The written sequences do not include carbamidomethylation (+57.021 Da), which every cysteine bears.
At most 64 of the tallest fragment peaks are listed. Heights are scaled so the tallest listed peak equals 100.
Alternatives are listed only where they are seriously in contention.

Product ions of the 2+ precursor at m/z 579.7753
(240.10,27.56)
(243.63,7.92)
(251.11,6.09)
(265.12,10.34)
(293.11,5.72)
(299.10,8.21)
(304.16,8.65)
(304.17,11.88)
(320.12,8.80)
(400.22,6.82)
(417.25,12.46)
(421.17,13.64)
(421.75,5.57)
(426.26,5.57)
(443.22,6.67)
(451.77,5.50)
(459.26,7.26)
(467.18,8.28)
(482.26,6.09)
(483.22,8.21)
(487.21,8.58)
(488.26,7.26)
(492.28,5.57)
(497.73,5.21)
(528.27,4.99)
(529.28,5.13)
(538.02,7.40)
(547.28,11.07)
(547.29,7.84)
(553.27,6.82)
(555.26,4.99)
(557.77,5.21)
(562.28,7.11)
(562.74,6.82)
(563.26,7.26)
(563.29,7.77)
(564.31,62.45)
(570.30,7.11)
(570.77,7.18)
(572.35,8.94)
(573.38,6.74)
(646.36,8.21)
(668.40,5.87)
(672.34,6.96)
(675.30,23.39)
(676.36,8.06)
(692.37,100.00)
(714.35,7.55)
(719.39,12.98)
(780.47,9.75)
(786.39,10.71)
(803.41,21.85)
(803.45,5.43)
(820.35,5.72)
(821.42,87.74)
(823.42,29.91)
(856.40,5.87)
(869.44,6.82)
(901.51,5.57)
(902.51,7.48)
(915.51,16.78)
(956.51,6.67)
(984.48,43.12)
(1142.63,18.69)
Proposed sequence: SSYEQFLQ(+0.98)R (prob. 0.99)
Elemental formula: C51H75N13O18; Calculated mass: 1157.5353 Da; Precursor error: +0.6 ppm; Matched intensity: 49%; From protein: DNA-directed RNA polymerase subunit beta (rpoB, B8GZW7); Location: 33-41; Neutral mass: 1157.536 Da; Order taken from the database: Q8-R9
Peak annotations:
(240.10,27.56) = ?
(243.63,7.92) = ?
(251.11,6.09) = ?
(265.12,10.34) = int. YE-CO
(293.11,5.72) = int. YE
(299.10,8.21) = ?
(304.16,8.65) = ?
(304.17,11.88) = y2+
(320.12,8.80) = b3-H2O+
(400.22,6.82) = y3-NH3+
(417.25,12.46) = y3+
(421.17,13.64) = int. YEQ
(421.75,5.57) = ?
(426.26,5.57) = ?
(443.22,6.67) = ?
(451.77,5.50) = ?
(459.26,7.26) = ?
(467.18,8.28) = b4+
(482.26,6.09) = ?
(483.22,8.21) = ?
(487.21,8.58) = ?
(488.26,7.26) = ?
(492.28,5.57) = ?
(497.73,5.21) = ?
(528.27,4.99) = ?
(529.28,5.13) = ?
(538.02,7.40) = ?
(547.28,11.07) = ?
(547.29,7.84) = y4-NH3+
(553.27,6.82) = ?
(555.26,4.99) = ?
(557.77,5.21) = ?
(562.28,7.11) = ?
(562.74,6.82) = ?
(563.26,7.26) = ?
(563.29,7.77) = ?
(564.31,62.45) = y4+
(570.30,7.11) = ?
(570.77,7.18) = precursor-H2O++
(572.35,8.94) = ?
(573.38,6.74) = ?
(646.36,8.21) = ?
(668.40,5.87) = ?
(672.34,6.96) = ?
(675.30,23.39) = ?
(676.36,8.06) = ?
(692.37,100.00) = y5+
(714.35,7.55) = ?
(719.39,12.98) = ?
(780.47,9.75) = ?
(786.39,10.71) = ?
(803.41,21.85) = y6-H2O+
(803.45,5.43) = ?
(820.35,5.72) = ?
(821.42,87.74) = y6+
(823.42,29.91) = ?
(856.40,5.87) = ?
(869.44,6.82) = ?
(901.51,5.57) = ?
(902.51,7.48) = ?
(915.51,16.78) = ?
(956.51,6.67) = ?
(984.48,43.12) = y7+
(1142.63,18.69) = ?

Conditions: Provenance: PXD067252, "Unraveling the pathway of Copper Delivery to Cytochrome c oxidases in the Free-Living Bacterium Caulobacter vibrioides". Species: Caulobacter vibrioides NA1000. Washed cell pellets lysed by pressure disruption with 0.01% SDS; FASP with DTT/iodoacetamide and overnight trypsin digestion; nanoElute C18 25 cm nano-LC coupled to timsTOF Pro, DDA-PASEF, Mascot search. The sample: strain: NA1000; material: whole cells. Proteolytic enzyme: trypsin. Acquisition instrument: timsTOF Pro.